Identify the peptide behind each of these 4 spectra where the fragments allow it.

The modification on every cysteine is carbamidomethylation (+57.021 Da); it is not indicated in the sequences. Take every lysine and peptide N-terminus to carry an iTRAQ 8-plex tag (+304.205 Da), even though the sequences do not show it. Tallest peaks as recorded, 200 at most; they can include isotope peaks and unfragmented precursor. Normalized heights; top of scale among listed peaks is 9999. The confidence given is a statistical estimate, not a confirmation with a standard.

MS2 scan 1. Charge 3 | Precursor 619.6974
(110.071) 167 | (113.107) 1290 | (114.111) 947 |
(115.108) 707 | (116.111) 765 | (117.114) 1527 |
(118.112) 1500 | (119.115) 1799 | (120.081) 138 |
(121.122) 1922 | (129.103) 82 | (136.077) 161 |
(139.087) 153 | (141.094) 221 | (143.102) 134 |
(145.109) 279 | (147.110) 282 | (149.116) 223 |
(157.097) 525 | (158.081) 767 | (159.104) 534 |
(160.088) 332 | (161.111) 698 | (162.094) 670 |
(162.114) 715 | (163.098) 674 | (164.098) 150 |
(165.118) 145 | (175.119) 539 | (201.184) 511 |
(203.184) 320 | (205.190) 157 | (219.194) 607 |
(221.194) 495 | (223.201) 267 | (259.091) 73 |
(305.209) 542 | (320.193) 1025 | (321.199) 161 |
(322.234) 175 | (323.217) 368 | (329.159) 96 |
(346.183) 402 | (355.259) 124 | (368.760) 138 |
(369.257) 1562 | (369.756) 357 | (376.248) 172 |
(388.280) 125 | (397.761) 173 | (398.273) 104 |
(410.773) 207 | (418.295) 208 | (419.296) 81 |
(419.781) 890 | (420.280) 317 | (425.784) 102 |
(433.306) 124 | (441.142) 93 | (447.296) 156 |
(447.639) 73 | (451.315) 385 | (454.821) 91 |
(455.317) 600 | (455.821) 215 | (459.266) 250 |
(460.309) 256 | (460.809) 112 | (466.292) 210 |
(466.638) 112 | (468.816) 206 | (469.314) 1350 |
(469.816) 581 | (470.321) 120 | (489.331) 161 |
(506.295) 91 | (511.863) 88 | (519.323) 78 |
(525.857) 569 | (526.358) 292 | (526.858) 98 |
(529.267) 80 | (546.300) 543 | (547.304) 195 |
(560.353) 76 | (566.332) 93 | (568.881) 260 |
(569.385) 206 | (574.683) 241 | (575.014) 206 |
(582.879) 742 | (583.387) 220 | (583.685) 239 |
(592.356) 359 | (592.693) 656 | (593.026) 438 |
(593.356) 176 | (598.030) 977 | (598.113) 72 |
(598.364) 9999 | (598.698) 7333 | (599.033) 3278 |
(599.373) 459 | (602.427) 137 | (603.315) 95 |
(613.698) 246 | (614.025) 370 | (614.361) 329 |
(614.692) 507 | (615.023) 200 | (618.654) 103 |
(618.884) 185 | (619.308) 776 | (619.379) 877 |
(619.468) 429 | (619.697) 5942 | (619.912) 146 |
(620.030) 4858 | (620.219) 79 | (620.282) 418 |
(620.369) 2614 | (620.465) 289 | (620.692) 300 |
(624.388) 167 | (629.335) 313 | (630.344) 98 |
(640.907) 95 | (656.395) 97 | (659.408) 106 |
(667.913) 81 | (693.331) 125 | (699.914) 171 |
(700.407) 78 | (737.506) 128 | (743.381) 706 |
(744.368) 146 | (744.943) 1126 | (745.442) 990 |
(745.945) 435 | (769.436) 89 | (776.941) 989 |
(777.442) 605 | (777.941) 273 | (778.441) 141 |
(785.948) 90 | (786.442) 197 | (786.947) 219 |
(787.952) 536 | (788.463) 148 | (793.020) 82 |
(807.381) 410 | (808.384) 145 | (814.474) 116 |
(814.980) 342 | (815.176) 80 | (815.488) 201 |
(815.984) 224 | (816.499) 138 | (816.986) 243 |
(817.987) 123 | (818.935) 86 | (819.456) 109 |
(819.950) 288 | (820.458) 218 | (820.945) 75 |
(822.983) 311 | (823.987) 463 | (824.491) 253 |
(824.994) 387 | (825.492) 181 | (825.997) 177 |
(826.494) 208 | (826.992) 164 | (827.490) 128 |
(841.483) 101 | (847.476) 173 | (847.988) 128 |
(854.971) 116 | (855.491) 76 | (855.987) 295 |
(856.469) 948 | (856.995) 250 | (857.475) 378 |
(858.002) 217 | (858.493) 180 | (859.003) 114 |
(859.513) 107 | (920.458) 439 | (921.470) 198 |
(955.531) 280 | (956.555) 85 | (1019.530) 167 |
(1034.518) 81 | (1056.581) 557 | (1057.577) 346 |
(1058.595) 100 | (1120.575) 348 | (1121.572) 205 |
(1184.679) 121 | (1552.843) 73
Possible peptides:
#1 KTVLNM[Oxidation]SLGGGR, probability 99%
Modified residues: oxidation on M6; Error: -3.2 ppm; Matched intensity: 62%; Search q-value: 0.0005
Peak labels: precursor-64(3+) (598.36) | precursor-64(3+) M+1 (598.70) | precursor(3+) (619.70) | precursor(3+) M+1 (620.03) | precursor-64(3+) M+2 (599.03) | precursor(3+) M+2 (620.37) | tag reporter (121.12) | tag reporter (119.12) | b1(2+) (369.26) | tag reporter (117.11) | tag reporter (118.11) | b3(2+) (469.31) | tag reporter (113.11) | tag reporter (114.11) | b2(2+) (419.78) | tag reporter (116.11) | b5(2+) (582.88) | tag reporter (115.11) | y8-64 (743.38) | b3(2+) M+1 (469.82) | b4(2+) (525.86) | y11-64 (1056.58) | y6 (546.30) | intact tag (305.21) | y1 (175.12) | precursor-17(3+) M+2 (614.69) | precursor-64(3+) M+3 (599.37) | y9 (920.46) | y8 (807.38) | y4 (346.18) | precursor-17(3+) (614.03) | b1(2+) M+1 (369.76) | y11 (1120.58) | y11-64 M+1 (1057.58) | precursor-17(3+) M+1 (614.36) | b2(2+) M+1 (420.28) | y7-64 (629.34) | b4(2+) M+1 (526.36) | y10-64 (955.53) | b3-18(2+) (460.31) | y5 (459.27) | precursor-18(3+) (613.70) | b2-18(2+) (410.77) | y11 M+1 (1121.57) | precursor-17(3+) M+3 (615.02) | y6 M+1 (547.30) | b7(2+) (699.91) | y10 (1019.53) | y8 M+1 (808.38) | b1 (737.51) | y7 (693.33) | b3(2+) M+2 (470.32) | b3-18(2+) M+1 (460.81) | y7-64 M+1 (630.34) | b4(2+) M+2 (526.86) | b6(2+) (656.40) | y4-17 (329.16) | y6-17 (529.27)

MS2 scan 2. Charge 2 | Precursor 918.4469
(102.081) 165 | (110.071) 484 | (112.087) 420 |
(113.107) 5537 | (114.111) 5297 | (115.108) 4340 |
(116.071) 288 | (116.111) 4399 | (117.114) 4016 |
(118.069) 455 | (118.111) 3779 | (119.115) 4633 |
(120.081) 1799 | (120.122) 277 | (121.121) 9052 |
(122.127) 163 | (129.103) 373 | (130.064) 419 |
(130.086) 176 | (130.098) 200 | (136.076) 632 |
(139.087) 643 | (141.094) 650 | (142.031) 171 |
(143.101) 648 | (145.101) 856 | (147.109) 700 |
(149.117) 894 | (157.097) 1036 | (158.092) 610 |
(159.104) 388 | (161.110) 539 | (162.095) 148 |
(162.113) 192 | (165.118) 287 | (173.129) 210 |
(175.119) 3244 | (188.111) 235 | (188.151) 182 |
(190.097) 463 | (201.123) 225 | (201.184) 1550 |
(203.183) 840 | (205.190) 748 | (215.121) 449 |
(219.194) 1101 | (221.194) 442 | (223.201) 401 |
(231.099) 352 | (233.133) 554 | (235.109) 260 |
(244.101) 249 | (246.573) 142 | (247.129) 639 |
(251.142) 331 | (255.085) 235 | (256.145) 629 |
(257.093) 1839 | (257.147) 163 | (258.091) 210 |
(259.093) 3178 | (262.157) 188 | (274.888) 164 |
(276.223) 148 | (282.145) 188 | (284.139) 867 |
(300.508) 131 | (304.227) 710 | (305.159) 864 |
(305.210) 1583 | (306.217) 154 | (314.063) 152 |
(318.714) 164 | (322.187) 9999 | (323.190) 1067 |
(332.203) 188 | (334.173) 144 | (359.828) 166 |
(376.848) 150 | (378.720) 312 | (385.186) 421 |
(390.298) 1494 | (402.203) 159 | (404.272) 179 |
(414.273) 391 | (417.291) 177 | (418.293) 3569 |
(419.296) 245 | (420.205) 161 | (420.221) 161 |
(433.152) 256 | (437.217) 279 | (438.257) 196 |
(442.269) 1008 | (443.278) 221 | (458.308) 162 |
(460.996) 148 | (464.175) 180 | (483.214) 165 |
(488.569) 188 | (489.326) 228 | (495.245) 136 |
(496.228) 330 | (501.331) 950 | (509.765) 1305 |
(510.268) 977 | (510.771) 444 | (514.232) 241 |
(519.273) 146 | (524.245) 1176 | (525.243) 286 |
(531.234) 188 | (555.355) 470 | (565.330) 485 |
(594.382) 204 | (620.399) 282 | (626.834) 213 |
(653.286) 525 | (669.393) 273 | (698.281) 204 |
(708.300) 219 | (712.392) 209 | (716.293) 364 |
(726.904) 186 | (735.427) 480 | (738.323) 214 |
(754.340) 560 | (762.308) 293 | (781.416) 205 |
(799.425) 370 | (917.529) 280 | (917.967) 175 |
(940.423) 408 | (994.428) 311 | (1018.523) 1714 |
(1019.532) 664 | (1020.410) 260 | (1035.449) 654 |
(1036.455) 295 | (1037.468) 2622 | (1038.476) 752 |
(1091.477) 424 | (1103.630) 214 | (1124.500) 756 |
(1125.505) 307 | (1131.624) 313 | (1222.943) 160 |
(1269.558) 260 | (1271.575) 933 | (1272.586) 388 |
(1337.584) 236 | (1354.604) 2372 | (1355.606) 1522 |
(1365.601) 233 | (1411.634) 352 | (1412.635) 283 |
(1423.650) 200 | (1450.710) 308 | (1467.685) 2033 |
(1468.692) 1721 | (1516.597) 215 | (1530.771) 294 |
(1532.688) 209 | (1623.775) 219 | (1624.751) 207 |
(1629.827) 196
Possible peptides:
#1 IM[Oxidation]FSPWTESDFR, probability 99%
Modified residues: oxidation on M2; Error: -4.0 ppm; Matched intensity: 60%; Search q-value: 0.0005; Protein: plastoquinol--plastocyanin reductase (PHATR_13358, B5Y3C9); Protein positions: 159-170
Peak labels: y2 (322.19) | tag reporter (121.12) | tag reporter (113.11) | tag reporter (114.11) | tag reporter (119.12) | tag reporter (116.11) | tag reporter (115.11) | tag reporter (117.11) | tag reporter (118.11) | b1 (418.29) | y1 (175.12) | y8 (1037.47) | y11-64 (1354.60) | intact tag (305.21) | y11-64 M+1 (1355.61) | a1 (390.30) | y4 (524.25) | y2 M+1 (323.19) | b2-64 (501.33) | y10 (1271.58) | y2-17 (305.16) | y9 (1124.50) | y8 M+1 (1038.48) | y1-17 (158.09) | y6 (754.34) | y5 (653.29) | b2 (565.33) | PWT internal (385.19) | immonium R-17 (112.09) | y7 (940.42) | y10 M+1 (1272.59) | b4 (799.43) | PWTESD internal (716.29) | b10-64 (1450.71) | y9 M+1 (1125.51) | y3 (437.22) | tag reporter (120.12) | b1 M+1 (419.30) | PWTE internal (514.23) | b3 (712.39) | b4-18 (781.42)

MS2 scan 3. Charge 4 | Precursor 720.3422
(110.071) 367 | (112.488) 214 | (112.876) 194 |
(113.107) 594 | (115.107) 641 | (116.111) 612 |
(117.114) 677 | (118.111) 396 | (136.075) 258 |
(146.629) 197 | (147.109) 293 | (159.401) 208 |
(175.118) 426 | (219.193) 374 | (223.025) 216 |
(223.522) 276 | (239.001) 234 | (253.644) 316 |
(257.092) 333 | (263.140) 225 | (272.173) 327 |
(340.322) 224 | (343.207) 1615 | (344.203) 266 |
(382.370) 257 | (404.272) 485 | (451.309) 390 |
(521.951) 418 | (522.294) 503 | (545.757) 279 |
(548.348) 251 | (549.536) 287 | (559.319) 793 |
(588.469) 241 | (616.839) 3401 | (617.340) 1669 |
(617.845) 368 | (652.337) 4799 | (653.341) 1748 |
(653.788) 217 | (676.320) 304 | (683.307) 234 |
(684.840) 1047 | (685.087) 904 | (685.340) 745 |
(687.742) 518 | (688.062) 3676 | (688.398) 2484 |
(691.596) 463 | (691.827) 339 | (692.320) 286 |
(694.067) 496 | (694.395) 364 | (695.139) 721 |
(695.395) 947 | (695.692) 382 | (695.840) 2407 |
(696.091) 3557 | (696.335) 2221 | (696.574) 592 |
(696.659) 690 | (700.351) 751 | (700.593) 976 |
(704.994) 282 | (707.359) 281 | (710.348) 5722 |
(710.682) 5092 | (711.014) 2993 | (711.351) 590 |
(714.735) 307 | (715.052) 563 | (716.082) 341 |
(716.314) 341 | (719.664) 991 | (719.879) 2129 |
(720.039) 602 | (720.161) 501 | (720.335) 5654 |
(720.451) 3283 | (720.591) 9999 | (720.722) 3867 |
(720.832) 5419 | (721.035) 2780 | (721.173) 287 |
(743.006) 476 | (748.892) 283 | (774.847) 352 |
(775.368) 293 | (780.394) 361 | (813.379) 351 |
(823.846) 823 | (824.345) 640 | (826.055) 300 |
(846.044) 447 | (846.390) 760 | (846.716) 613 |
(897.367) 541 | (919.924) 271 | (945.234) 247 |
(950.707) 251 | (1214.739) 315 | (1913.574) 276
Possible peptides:
#1 VSLIREDDPDDNDRTT[Phospho]PPDAPR, probability 75%
#2 VSLIREDDPDDNDRT[Phospho]TPPDAPR, probability 15%
Protein: XPG N-terminal domain-containing protein (PHATRDRAFT_38848, B7G705); Protein positions: 398-419
Peak labels for the first candidate: precursor(4+) M+1 (720.59) | precursor(4+) (720.34) | y6 (652.34) | precursor-98(4+) M+1 (696.09) | b8(2+) (616.84) | precursor-98(4+) (695.84) | y6 M+1 (653.34) | b8(2+) M+1 (617.34) | y3 (343.21) | y14(2+) (823.85) | b7(2+) (559.32) | tag reporter (117.11) | tag reporter (115.11) | y14(2+) M+1 (824.35) | tag reporter (116.11) | tag reporter (113.11) | b1 (404.27) | b16(3+) (743.01) | b19(3+) (846.04) | y1 (175.12) | tag reporter (118.11) | b8(2+) M+2 (617.85) | b11(2+) (780.39) | y14-98(2+) (774.85) | precursor-17(4+) (716.08) | y2 (272.17) | b17(3+) (775.37) | y9(2+) (545.76)

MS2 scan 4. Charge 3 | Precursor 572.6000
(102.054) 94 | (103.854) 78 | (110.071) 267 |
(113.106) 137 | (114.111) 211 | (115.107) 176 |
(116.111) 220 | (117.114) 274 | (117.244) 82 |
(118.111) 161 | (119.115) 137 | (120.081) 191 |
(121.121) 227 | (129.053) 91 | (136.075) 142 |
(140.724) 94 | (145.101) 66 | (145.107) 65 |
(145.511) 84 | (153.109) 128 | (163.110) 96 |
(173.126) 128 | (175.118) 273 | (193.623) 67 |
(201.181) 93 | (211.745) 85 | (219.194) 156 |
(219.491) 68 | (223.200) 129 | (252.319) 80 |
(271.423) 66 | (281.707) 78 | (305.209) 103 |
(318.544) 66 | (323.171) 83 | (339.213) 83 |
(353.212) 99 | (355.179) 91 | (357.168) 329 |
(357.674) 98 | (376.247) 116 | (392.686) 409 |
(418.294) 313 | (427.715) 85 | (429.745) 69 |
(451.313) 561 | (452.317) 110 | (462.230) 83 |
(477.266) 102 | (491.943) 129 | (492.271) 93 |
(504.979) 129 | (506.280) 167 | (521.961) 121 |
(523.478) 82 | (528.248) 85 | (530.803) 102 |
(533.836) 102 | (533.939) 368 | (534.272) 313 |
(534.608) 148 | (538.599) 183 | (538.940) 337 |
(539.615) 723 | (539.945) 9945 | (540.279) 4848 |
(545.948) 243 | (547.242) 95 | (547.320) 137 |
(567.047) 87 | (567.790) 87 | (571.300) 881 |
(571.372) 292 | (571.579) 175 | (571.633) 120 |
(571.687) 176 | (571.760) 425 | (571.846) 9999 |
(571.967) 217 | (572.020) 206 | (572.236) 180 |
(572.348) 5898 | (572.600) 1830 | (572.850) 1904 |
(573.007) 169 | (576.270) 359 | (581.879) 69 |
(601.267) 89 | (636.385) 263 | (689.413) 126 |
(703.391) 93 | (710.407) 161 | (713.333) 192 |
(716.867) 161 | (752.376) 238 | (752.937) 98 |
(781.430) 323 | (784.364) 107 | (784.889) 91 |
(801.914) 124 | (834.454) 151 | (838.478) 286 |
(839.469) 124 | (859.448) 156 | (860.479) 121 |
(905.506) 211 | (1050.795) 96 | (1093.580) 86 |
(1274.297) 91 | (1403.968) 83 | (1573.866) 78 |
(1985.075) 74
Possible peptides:
#1 IAS[Phospho]FEAHNDATR, probability 85%
Modified residues: phosphorylation on S3; Error: -11.7 ppm; Matched intensity: 40%; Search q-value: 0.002; Protein: Uncharacterized protein (PHATR_46635, B5Y3A5); Protein positions: 93-104
Peak labels: precursor-98(3+) (539.95) | precursor-98(3+) M+1 (540.28) | precursor(3+) (572.60) | y7(2+) (392.69) | y5 (576.27) | y6(2+) (357.17) | b1 (418.29) | tag reporter (117.11) | y1 (175.12) | immonium H (110.07) | tag reporter (121.12) | tag reporter (116.11) | tag reporter (114.11) | b6-98 (905.51) | y6 (713.33) | tag reporter (115.11) | tag reporter (118.11) | b5-98 (834.45) | tag reporter (119.12) | tag reporter (113.11) | y7 (784.36) | intact tag (305.21) | immonium E (102.05) | y4 (462.23)

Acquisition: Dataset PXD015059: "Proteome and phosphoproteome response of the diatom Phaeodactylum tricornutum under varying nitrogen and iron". Sampled organism(s): Phaeodactylum tricornutum. Digestion of the proteins employed trypsin. The mass spectrometer used for acquisition was LTQ Orbitrap Velos.